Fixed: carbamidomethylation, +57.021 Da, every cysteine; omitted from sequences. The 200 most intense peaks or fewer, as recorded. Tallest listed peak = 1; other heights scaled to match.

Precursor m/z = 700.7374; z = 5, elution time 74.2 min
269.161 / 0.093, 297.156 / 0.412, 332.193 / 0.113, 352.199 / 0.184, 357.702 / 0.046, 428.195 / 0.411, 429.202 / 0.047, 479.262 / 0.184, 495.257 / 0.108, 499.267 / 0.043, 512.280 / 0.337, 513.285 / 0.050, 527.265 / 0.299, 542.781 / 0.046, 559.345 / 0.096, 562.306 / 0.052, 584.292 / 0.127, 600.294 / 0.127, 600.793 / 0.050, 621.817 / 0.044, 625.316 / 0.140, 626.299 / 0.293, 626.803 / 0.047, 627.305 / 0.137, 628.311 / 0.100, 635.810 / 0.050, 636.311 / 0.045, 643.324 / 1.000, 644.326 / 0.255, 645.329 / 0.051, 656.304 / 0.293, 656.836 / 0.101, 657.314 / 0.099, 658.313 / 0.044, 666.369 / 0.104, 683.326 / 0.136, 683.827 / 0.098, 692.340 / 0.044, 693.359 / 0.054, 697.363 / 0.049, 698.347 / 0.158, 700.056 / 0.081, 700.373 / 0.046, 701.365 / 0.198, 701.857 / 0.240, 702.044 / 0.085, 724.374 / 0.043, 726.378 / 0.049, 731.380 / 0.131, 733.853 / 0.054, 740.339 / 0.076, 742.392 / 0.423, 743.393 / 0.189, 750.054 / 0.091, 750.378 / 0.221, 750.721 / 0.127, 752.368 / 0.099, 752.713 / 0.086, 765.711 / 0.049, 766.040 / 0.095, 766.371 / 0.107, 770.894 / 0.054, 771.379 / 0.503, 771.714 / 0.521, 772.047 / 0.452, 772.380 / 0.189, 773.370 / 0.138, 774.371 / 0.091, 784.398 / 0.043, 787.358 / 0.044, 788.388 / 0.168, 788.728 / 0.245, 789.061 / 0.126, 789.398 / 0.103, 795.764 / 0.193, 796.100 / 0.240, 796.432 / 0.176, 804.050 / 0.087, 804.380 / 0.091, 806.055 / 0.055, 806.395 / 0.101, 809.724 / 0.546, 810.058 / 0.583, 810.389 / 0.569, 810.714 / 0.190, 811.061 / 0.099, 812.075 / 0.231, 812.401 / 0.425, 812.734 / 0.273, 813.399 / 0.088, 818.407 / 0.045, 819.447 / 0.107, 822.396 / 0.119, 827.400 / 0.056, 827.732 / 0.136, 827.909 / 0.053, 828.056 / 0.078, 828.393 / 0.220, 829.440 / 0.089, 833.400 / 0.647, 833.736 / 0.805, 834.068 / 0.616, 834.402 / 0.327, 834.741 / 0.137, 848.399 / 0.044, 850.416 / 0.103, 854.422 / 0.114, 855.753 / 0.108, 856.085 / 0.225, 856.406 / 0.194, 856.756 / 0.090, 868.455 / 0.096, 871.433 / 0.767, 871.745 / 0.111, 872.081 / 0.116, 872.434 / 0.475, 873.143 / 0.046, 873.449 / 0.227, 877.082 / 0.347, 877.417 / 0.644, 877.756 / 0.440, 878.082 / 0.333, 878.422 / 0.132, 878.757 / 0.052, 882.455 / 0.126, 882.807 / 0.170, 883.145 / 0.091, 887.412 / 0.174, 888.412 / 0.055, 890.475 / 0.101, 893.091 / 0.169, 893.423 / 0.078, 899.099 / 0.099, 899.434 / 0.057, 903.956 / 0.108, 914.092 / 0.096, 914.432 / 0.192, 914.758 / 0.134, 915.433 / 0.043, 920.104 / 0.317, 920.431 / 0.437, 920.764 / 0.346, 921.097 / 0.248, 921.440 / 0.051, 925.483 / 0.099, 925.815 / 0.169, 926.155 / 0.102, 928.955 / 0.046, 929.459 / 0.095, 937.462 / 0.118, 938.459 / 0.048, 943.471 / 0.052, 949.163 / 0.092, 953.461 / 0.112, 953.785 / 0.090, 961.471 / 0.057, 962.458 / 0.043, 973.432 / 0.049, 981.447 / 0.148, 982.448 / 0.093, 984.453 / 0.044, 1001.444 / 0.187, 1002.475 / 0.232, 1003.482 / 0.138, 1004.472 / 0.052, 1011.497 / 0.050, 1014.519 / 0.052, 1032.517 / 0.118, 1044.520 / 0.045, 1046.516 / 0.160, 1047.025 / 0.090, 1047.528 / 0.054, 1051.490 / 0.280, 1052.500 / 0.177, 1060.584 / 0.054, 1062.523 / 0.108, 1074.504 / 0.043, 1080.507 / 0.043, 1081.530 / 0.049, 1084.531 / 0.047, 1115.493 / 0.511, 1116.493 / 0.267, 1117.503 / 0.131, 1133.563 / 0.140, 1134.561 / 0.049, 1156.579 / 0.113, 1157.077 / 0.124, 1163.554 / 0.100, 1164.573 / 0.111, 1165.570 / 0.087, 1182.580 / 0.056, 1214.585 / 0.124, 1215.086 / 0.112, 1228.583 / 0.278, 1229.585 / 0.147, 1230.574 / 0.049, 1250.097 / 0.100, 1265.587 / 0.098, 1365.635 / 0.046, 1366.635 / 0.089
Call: SKPGAAMVEMADGYAVDRAITHLNNNFM[Oxidation]FGQK
Confidence in the match: 99%
Share of listed intensity explained: 59% | Backbone bonds with an ion: 23 of 31 | Protein: Heterogeneous nuclear ribonucleoprotein L (HNRNPL, P14866) | Precursor neutral mass: 3498.651 Da
Ions assigned:
b7: 643.324
y22(3+) isotope: 833.736
b9: 871.433
y22(3+): 833.400
y23(3+) isotope: 877.417
y22(3+) 2nd isotope: 834.068
y21(3+) isotope: 810.058
y21(3+) 2nd isotope: 810.389
y21(3+): 809.724
y20(3+) isotope: 771.714
y9: 1115.493
y20(3+): 771.379
b9 isotope: 872.434
y20(3+) 2nd isotope: 772.047
y23(3+) 2nd isotope: 877.756
y24(3+) isotope: 920.431
b8: 742.392
int(PGAA): 297.156
int(PGAAM): 428.195
y23(3+): 877.082
y24(3+) 2nd isotope: 920.764
b6: 512.280
y22(3+) 3rd isotope: 834.402
y24(3+): 920.104
y13(3+): 527.265
y5: 626.299
y9-CH4SO: 1051.490
y10: 1228.583
y9 isotope: 1116.493
b7 isotope: 644.326
y24(3+) 3rd isotope: 921.097
b10: 1002.475
b8 isotope: 743.393
y20(3+) 3rd isotope: 772.380
y8: 1001.444
y4: 479.262
b4-H2O: 352.199
y9-CH4SO isotope: 1052.500
y7: 887.412
y18(2+): 1046.516
y10 isotope: 1229.585
b7-H2O: 625.316
y6: 773.370
b10 isotope: 1003.482
y5 isotope: 627.305
y11(2+): 683.326
y9 2nd isotope: 1117.503
y20(2+) isotope: 1157.077
b25(3+) isotope: 872.081
b9-NH3: 854.422
y20(2+): 1156.579
y3: 332.193
b25(3+): 871.745
y10-CH4SO: 1164.573
b6-NH3: 495.257
y15(2+): 903.956
b24(2+): 1250.097
y5 2nd isotope: 628.311
y19(3+): 752.368
y11(2+) isotope: 683.827
y6 isotope: 774.371
y18(2+) isotope: 1047.025
y10-CH4SO isotope: 1165.570
b15(2+): 740.339
y16(2+): 961.471
y7 isotope: 888.412
y18(2+) 2nd isotope: 1047.528
y12(2+): 733.853
y18-CH4SO(2+): 1014.519
b7 2nd isotope: 645.329
b6 isotope: 513.285
int(PGAAM) isotope: 429.202
y11: 1365.635
b10-H2O: 984.453
b8-H2O: 724.374

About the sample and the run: Organism of origin: Homo sapiens. The sample: strain: U2OS; treatment: hydroxyurea; time: 24 h; extract: His10-SUMO-2 conjugate purification (denaturing). Enzyme used for proteolysis: trypsin. Fragmented by HCD.